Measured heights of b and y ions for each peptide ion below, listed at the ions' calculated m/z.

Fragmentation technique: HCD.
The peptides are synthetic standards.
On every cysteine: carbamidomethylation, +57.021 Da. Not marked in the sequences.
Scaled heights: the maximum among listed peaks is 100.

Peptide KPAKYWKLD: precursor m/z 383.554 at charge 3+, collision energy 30
(134.045 22) "y1"
(226.155 5) "b2"
(247.129 26) "y2"
(297.192 26) "b3"
(362.687 2) "y5++"
(375.224 32) "y3"
(387.719 26) "b6++"
(425.287 5) "b4"
(426.734 20) "y6++"
(451.766 2) "b7++"
(462.253 12) "y7++"
(510.779 100) "y8++"
(561.303 26) "y4"
(724.366 21) "y5"
(774.430 12) "b6"
(852.461 21) "y6"
(923.499 16) "y7"

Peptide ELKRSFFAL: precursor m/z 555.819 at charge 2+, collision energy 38
(132.102 100) "y1"
(203.139 63) "y2"
(434.756 5) "y7++"
(490.272 13) "b8++"
(491.298 8) "y8++"
(527.330 8) "b4"
(614.362 18) "b5"
(740.409 29) "y6"
(761.430 42) "b6"
(868.504 68) "y7"
(908.499 45) "b7"
(979.536 34) "b8"

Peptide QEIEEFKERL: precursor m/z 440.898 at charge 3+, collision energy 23
(132.102 2) "y1"
(258.108 3) "b2"
(273.174 3) "y4++"
(288.203 2) "y2"
(346.708 33) "y5++"
(411.229 22) "y6++"
(417.246 9) "y3"
(475.751 100) "y7++"
(532.293 79) "y8++"
(545.341 7) "y4"
(595.296 1) "b9++"
(596.814 13) "y9++"
(692.409 4) "y5"
(821.452 3) "y6"
(950.494 1) "y7"

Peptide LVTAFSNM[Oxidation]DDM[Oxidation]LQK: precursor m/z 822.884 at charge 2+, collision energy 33
(147.113 23) "y1"
(213.160 100) "b2"
(275.171 18) "y2"
(314.207 50) "b3"
(385.245 15) "b4"
(388.255 17) "y3"
(456.694 2) "y7++"
(513.715 5) "y8++"
(532.313 3) "b5"
(535.291 22) "y4"
(557.231 5) "y9++"
(630.765 9) "y10++"
(650.318 15) "y5"
(666.284 2) "y11++"
(765.345 17) "y6"
(912.380 10) "y7"
(1026.423 14) "y8"
(1113.455 33) "y9"
(1260.524 18) "y10"
(1331.561 7) "y11"
(1432.608 8) "y12"

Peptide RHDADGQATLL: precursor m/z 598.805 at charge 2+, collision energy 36
(132.102 10) "y1"
(245.186 24) "y2"
(294.167 6) "b2"
(298.133 8) "b5++"
(326.644 9) "b6++"
(390.673 100) "b7++"
(409.194 26) "b3"
(426.191 35) "b8++"
(476.715 11) "b9++"
(480.231 16) "b4"
(595.258 61) "b5"
(652.280 37) "b6"
(780.338 53) "b7"
(851.375 35) "b8"
(952.423 28) "b9"
(1065.507 4) "b10"

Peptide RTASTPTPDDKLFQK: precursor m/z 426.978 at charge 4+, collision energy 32
(147.113 51) "y1"
(275.171 19) "y2"
(329.193 63) "b3"
(332.213 6) "y5++"
(389.727 31) "y6++"
(396.880 7) "y10+++"
(416.225 85) "b4"
(422.240 38) "y3"
(495.766 100) "y8++"
(517.273 84) "b5"
(535.324 33) "y4"
(546.290 20) "y9++"
(663.419 16) "y5"
(778.446 25) "y6"
(893.473 25) "y7"
(990.525 54) "y8"

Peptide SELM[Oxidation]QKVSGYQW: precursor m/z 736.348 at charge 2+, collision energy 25
(205.097 59) "y1"
(217.082 48) "b2"
(330.166 32) "b3"
(333.156 65) "y2"
(477.201 33) "b4"
(488.742 5) "b9++"
(496.219 8) "y3"
(553.241 9) "y4"
(570.274 28) "b10++"
(571.769 10) "y9++"
(605.260 25) "b5"
(628.311 43) "y10++"
(634.303 93) "b11++"
(640.273 24) "y5"
(733.355 17) "b6"
(739.341 11) "y6"
(832.423 69) "b7"
(867.436 26) "y7"
(919.455 46) "b8"
(976.477 32) "b9"
(995.495 33) "y8"
(1139.540 100) "b10"
(1142.530 28) "y9"
(1255.614 9) "y10"
(1267.599 60) "b11"

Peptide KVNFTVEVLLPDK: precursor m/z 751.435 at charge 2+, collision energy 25
(147.113 8) "y1"
(228.171 8) "b2"
(262.140 4) "y2"
(342.214 4) "b3"
(359.193 100) "y3"
(459.258 2) "b8++"
(472.277 17) "y4"
(489.282 6) "b4"
(515.800 2) "b9++"
(585.361 7) "y5"
(590.330 4) "b5"
(684.429 5) "y6"
(689.398 6) "b6"
(813.472 9) "y7"
(818.441 6) "b7"
(912.540 8) "y8"
(917.509 11) "b8"
(1013.588 17) "y9"
(1030.593 21) "b9"
(1143.677 49) "b10"
(1160.656 9) "y10"
(1274.699 28) "y11"
(1355.757 3) "b12"
(1373.767 16) "y12"

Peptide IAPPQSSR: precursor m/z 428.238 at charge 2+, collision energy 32
(175.119 13) "y1"
(185.128 7) "b2"
(262.151 2) "y2"
(287.651 47) "y5++"
(336.177 100) "y6++"
(349.183 6) "y3"
(477.242 14) "y4"
(574.294 82) "y5"
(671.347 40) "y6"
(742.384 3) "y7"

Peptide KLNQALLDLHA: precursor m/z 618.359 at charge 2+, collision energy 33
(227.114 100) "y2"
(242.186 16) "b2"
(340.198 52) "y3"
(356.229 8) "b3"
(455.225 16) "y4"
(555.325 13) "b5"
(568.309 20) "y5"
(573.835 26) "b10++"
(668.409 8) "b6"
(681.393 20) "y6"
(752.430 20) "y7"
(781.493 15) "b7"
(880.489 13) "y8"
(896.520 54) "b8"
(994.532 36) "y9"
(1009.604 41) "b9"
(1107.616 18) "y10"